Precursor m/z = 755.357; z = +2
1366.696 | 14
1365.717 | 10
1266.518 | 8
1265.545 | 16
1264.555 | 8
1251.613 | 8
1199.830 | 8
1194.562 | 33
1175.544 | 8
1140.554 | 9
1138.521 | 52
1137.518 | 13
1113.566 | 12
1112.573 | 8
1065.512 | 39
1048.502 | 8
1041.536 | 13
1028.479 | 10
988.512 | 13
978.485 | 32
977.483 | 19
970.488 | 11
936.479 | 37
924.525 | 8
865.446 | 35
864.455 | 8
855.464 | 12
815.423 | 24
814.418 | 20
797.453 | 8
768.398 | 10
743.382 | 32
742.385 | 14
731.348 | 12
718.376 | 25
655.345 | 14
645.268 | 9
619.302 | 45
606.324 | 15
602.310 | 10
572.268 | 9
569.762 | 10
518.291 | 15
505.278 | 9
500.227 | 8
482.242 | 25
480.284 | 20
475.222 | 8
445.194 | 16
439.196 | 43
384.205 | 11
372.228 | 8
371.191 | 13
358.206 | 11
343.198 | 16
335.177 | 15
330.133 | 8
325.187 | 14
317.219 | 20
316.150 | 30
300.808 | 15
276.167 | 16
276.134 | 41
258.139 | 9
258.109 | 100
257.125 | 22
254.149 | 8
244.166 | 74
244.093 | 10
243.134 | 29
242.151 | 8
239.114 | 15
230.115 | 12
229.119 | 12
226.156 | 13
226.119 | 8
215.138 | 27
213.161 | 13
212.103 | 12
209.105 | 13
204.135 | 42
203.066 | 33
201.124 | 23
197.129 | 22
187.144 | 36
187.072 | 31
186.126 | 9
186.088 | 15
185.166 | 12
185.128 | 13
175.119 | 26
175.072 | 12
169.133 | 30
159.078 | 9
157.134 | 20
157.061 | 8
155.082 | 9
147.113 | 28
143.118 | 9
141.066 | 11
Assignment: SDLEEAFVHFMGK (confidence 99%)
Elemental formula: C68H100N16O21S; Calculated monoisotopic mass: 1508.6970 Da; Matched intensity: 26%; Bond coverage: 11 of 12; Source protein: ADP-dependent glucokinase (Adpgk, G3V784); Position in protein: 113-125; Measured neutral mass: 1508.699 Da
Peak annotations: 147.113: y1, 175.072: a2, 186.126: y2-H2O, 203.066: b2, 204.135: y2, 316.150: b3, 330.133: internal EEA, 335.177: y3, 384.205: internal FVH, 445.194: b4, 482.242: y4, 619.302: y5, 645.268: b6, 718.376: y6, 865.446: y7, 936.479: y8, 1028.479: b9, 1048.502: y9-NH3, 1065.512: y9, 1175.544: b10, 1194.562: y10

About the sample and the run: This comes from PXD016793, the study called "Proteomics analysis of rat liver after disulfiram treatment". Organism of origin: Rattus norvegicus. The sample: strain: Sprague-Dawley; material: liver; treatment: none (standard diet alone); dose: 0 mg/kg body weight; medium: standard diet; time: 12 weeks. For digestion, trypsin was used. Mass spectrometer: Q Exactive. Fragmentation method: HCD.